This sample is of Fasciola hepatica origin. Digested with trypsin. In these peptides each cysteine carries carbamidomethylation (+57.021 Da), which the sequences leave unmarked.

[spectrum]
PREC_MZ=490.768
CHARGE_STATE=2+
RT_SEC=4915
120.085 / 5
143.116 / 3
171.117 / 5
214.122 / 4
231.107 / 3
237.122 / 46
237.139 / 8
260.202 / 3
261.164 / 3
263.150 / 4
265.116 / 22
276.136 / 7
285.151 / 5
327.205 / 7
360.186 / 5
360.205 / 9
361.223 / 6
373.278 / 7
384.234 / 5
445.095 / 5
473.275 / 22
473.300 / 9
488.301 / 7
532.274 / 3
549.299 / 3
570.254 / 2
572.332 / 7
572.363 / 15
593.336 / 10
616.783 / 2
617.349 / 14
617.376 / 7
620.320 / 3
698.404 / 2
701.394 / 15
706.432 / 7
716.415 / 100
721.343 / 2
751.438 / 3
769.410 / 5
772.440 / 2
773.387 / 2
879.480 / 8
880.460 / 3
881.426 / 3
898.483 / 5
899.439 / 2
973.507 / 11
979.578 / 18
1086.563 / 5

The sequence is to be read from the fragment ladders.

The precursor m/z of 490.768 at charge 2+ translates to a neutral mass of 979.521 Da.

y series (read from the C-terminus; start 19.018, water plus a proton):
y2 260.202: +241.184 = a gap, perhaps K + L/I
y3 373.278: +113.076 = L/I
y4 488.301: +115.023 = D
y5 617.349: +129.048 = E
y6 716.415: +99.066 = V
y7 879.480: +163.065 = Y
Step from the last y ion to MH+: 101.05 = T

Beginning at a proton (1.007), read the b ions from the N-terminus:
b2 265.116: +264.109 = a gap, perhaps T + Y
b 721.343: +456.227 = residues not identified by this step
Beyond the last b ion, up to the whole peptide (MH+, less water): 241.18 = a gap, perhaps K + L/I

These steps get as far as TYVEDL(241.184 Da), leaving the gaps open. Any L could be I.

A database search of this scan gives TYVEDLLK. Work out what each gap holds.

LK weighs 241.179, for the gap of 241.184.
The whole peptide comes to 979.523 Da, against 979.521 measured.

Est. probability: 99%
Peak assignments: 260.202 y2+, 373.278 y3+, 488.301 y4+, 617.349 y5+, 716.415 y6+, 879.480 y7+, 265.116 b2+, 721.343 b6+, 698.404 y6-H2O+, 237.122 a2+